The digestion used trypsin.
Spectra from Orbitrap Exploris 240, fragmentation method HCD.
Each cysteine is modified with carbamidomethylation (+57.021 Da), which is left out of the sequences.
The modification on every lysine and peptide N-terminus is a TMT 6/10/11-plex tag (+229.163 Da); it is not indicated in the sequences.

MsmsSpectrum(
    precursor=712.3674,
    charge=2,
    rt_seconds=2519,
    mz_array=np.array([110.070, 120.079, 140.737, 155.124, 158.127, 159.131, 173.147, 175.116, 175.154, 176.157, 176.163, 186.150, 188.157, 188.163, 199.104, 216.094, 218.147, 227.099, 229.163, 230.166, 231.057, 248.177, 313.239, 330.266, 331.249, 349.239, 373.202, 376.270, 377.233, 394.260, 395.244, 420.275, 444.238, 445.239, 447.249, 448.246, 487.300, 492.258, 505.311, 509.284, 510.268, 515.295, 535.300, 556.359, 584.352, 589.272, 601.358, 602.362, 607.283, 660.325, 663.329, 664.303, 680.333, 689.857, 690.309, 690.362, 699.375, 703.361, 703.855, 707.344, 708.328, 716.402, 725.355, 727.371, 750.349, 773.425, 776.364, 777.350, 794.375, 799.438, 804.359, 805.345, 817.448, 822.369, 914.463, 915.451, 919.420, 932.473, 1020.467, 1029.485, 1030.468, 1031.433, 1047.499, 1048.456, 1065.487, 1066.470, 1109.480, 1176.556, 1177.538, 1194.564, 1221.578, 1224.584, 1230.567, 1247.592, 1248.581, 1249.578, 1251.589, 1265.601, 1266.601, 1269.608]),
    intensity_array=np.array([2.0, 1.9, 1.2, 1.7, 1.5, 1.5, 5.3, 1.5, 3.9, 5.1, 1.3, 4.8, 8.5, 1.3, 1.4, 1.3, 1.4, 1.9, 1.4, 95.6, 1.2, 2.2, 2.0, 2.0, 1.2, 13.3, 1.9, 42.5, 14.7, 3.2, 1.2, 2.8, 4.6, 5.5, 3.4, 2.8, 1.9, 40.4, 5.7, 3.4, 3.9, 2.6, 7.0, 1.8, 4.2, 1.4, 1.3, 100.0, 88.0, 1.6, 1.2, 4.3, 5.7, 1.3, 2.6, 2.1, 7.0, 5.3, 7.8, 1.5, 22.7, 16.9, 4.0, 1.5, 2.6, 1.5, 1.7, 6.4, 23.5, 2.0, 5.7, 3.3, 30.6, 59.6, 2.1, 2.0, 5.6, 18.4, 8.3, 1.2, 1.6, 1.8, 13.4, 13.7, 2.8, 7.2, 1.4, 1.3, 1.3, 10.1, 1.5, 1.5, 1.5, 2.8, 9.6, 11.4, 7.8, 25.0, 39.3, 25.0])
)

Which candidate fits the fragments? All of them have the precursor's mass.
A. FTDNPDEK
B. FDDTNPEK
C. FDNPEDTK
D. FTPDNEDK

B, FDDTNPEK. Matching b and y ions: 6 for A, 13 for B, 6 for C and 4 for D.

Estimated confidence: secure
Annotation: 120.079 [Imm-F]; 199.104 [internal-PE-CO]; 216.094 [internal-TN]; 227.099 [internal-PE]; 230.166 [tag ion]; 231.057 [internal-DD]; 349.239 [a1]; 376.270 [y1]; 377.233 [b1]; 487.300 [y2-H2O]; 492.258 [b2]; 505.311 [y2]; 584.352 [y3-H2O]; 589.272 [b3-H2O]; 602.362 [y3]; 607.283 [b3]; 680.333 [a4]; 699.375 [y4-NH3]; 703.361 [precursor-H2O^2]; 703.855 [precursor-NH3^2]; 708.328 [b4]; 716.402 [y4]; 794.375 [a5]; 799.438 [y5-H2O]; 804.359 [b5-H2O]; 805.345 [b5-NH3]; 817.448 [y5]; 822.369 [b5]; 914.463 [y6-H2O]; 915.451 [y6-NH3]; 919.420 [b6]; 932.473 [y6]; 1020.467 [a7]; 1029.485 [y7-H2O]; 1031.433 [b7-NH3]; 1047.499 [y7]; 1048.456 [b7]